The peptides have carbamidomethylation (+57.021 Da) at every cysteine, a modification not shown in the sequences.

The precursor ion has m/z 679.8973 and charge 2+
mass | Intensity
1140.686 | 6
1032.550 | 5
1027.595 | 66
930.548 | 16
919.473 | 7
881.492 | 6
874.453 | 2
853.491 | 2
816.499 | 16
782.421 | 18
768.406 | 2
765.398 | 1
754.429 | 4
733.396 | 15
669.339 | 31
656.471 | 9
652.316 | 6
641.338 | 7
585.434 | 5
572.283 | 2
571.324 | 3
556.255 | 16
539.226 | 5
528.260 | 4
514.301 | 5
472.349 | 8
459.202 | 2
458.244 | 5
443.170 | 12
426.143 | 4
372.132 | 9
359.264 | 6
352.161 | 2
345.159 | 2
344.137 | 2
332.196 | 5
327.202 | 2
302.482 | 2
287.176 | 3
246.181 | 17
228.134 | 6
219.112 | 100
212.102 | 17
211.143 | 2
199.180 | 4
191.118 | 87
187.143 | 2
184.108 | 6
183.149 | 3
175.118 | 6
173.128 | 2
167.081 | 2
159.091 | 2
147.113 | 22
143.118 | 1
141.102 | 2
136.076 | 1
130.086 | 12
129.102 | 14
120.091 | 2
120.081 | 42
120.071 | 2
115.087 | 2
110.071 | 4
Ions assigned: y1 at 147.113, y2 at 246.181, y3 at 359.264, y4 at 472.349, y5 at 585.434, y6 at 656.471, y7 at 816.499, y8 at 930.548, y9 at 1027.595, y9^2+ at 514.301, y10 at 1140.686, b2 at 219.112, b3 at 332.196, y1-18 at 129.102, y1-17 at 130.086, a2 at 191.118, internal-LP-28 at 183.149, internal-PN-28 at 184.108, internal-LP at 211.143, internal-PN at 212.102, internal-CAL at 345.159, internal-PNC at 372.132, internal-PNCA at 443.170, internal-CALL at 458.244, internal-NCAL at 459.202, internal-PNCAL at 556.255, internal-PNCALL at 669.339, imm(F) at 120.081
Potential peptides:
  AFLPNCALLIVK: 0.99
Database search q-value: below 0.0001
Neutral mass: 1357.780 Da

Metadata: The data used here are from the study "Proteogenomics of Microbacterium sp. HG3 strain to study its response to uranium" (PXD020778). Biological source: Microbacterium sp. Experimental condition: strain: HG3. The protein sample was treated with trypsin for digestion. Data acquired on Q Exactive HF.